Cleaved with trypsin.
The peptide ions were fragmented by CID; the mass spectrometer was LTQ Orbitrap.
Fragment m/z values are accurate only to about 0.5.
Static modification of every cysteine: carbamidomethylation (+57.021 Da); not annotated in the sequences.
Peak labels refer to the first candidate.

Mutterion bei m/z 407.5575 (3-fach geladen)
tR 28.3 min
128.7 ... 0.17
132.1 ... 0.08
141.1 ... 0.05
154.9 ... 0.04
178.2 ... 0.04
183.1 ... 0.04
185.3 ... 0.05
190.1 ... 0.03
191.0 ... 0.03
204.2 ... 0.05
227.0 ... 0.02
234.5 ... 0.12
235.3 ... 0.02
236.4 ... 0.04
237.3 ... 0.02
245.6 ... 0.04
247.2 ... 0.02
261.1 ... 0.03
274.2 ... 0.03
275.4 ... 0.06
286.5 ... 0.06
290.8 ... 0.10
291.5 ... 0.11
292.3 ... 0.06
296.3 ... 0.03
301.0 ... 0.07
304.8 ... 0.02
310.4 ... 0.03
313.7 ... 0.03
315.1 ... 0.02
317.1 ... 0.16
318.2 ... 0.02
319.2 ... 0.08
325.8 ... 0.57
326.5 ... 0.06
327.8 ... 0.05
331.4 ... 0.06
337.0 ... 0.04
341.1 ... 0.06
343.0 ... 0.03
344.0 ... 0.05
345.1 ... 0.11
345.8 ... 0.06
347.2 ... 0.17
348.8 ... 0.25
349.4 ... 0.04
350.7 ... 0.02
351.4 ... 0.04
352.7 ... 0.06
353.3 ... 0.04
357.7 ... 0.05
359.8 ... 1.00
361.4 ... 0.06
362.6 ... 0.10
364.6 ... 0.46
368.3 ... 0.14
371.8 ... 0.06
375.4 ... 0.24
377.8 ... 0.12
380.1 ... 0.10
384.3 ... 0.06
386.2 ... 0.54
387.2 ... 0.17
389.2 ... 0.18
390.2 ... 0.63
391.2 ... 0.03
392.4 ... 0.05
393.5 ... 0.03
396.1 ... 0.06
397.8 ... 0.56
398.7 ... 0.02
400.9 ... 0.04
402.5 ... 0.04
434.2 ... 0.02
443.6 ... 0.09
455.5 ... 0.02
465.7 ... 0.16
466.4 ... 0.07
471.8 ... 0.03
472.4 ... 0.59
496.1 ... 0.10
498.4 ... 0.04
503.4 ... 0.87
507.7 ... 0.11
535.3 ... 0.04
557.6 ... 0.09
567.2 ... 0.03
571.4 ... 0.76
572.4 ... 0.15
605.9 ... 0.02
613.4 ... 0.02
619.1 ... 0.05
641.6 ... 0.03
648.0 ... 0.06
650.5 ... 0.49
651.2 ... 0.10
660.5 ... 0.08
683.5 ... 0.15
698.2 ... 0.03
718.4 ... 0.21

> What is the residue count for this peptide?
A total of 11 residues.

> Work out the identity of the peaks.
204.2 (y2) | 325.8 (y6 2+) | 359.8 (b6 2+) | 375.4 (y7 2+) | 386.2 (y4-H2O) | 387.2 (y4-H2O iso1) | 465.7 (b8 2+) | 472.4 (b4) | 503.4 (y5) | 571.4 (b5) | 572.4 (b5 iso1) | 650.5 (y6) | 718.4 (b6)

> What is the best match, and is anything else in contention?
- KDDIVM(ox)VISGK | strong

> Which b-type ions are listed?
b4, b5, b6 and b8.

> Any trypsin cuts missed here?
Missed sites: 1, after K1.

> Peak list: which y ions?
y2, y5, y6 and y7.